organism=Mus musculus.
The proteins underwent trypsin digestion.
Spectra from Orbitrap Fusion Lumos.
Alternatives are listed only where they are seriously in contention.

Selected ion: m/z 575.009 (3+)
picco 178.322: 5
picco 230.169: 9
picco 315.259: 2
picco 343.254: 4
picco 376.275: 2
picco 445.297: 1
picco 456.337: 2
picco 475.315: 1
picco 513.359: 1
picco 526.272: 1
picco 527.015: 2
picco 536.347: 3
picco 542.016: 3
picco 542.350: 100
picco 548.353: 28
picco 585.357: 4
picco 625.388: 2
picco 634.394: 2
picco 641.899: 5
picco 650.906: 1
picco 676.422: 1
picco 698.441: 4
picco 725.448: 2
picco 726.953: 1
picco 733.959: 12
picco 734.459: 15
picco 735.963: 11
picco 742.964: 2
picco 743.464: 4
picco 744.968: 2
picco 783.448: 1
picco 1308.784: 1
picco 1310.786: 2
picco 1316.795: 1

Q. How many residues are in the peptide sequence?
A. 8 residues long.

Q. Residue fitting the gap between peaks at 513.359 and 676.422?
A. Measured gap 163.063 versus residue mass 163.063: a match to tyrosine (Y).

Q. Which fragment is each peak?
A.
* 376.275 = y1
* 343.254 = b1
* 456.337 = b2
* 513.359 = b3
* 676.422 = b4
* 445.297 = y2-H3PO4
* 475.315 = y4-H3PO4²⁺
* 585.357 = y6-H3PO4²⁺
* 641.899 = y7-H3PO4²⁺
* 625.388 = b7-H3PO4²⁺
* 315.259 = a1
* 542.350 = parent-H3PO4³⁺
* 230.169 = intact tag

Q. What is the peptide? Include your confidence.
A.
  (tmt)-LIGYFK(tmt)S(ph)K(tmt) [firm]

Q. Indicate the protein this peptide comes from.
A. Calsequestrin-1 (Casq1, O09165), residues 182 to 189.

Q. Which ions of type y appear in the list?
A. y1.